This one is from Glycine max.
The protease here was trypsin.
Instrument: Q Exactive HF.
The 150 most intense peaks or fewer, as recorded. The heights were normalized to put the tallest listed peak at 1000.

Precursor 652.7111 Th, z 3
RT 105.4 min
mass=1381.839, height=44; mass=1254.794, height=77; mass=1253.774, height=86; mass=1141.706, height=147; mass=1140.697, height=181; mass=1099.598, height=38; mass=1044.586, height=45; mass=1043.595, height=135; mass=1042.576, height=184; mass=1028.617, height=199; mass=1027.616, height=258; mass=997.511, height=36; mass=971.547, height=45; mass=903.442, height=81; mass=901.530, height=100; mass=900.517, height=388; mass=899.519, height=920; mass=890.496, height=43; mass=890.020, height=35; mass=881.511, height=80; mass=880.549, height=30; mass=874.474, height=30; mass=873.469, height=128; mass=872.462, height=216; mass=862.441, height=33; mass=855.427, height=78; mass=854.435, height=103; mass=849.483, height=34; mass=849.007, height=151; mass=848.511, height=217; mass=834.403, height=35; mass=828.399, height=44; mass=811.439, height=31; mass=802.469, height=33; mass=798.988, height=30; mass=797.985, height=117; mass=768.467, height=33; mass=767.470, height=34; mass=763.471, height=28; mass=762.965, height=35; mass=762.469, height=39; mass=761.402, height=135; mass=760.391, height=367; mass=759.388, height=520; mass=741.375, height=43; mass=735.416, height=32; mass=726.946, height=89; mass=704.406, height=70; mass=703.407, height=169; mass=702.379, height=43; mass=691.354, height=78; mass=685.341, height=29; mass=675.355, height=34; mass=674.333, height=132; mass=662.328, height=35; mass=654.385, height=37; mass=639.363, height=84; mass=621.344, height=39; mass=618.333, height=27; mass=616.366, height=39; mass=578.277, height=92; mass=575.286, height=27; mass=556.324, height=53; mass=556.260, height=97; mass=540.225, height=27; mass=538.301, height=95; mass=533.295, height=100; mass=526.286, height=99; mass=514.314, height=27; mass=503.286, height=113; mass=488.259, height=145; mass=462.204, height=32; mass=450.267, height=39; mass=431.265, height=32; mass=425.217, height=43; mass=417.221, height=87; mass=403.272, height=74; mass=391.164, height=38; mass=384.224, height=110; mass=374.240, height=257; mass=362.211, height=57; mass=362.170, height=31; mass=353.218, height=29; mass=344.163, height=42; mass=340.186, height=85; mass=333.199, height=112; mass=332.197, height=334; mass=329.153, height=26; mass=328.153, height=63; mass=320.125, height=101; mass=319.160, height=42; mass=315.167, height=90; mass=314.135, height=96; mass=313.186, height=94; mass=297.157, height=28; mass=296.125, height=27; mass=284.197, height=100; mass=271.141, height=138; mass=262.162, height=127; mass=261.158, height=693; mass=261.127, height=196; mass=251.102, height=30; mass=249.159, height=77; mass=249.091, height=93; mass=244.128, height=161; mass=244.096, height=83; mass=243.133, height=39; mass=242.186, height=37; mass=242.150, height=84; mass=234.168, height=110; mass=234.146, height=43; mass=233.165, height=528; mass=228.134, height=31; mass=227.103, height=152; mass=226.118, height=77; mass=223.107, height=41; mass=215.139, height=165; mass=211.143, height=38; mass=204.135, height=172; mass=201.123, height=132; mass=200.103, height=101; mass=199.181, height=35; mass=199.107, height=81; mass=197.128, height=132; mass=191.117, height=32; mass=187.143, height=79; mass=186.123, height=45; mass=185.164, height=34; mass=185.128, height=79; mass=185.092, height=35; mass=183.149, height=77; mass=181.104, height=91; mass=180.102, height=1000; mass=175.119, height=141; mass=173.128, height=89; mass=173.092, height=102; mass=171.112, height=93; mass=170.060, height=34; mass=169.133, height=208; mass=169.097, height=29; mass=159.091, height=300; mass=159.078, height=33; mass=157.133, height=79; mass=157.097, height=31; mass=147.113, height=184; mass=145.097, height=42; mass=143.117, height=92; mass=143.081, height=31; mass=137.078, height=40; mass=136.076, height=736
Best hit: IM[Oxidation]TAAAQLIKPVSLELGGK (prob. 99%)
Precursor mass error: -0.5 ppm
Backbone bonds with an ion: 17 of 18
Order not fixed by the main ion series: I1-M2
Peak annotations: 147.113 [y1], 186.123 [y2-H2O], 197.128 [b2-CH4SO], 204.135 [y2], 228.134 [internal LGG], 244.128 [y3-NH3], 261.127 [b2], 261.158 [y3], 262.162 [y3 13C], 271.141 [internal AAQ], 313.186 [internal AQL], 315.167 [internal TAAA], 320.125 [internal M[Oxidation]TA], 344.163 [b3-H2O], 362.170 [b3], 374.240 [y4], 384.224 [internal AAQL], 391.164 [internal M[Oxidation]TAA], 450.267 [y9++], 503.286 [y5], 514.314 [y10++], 526.286 [internal PVSLE], 575.286 [b6], 616.366 [y6], 685.341 [b7-H2O], 703.407 [y7], 704.406 [y7 13C], 726.946 [y14++], 762.469 [y15++], 762.965 [y15++ 13C], 763.471 [y15++ 13C2], 797.985 [y16++], 802.469 [y8], 848.511 [y17++], 849.007 [y17++ 13C], 881.511 [y9-H2O], 899.519 [y9], 900.517 [y9 13C], 1027.616 [y10], 1028.617 [y10 13C], 1140.697 [y11], 1141.706 [y11 13C], 1253.774 [y12], 1381.839 [y13]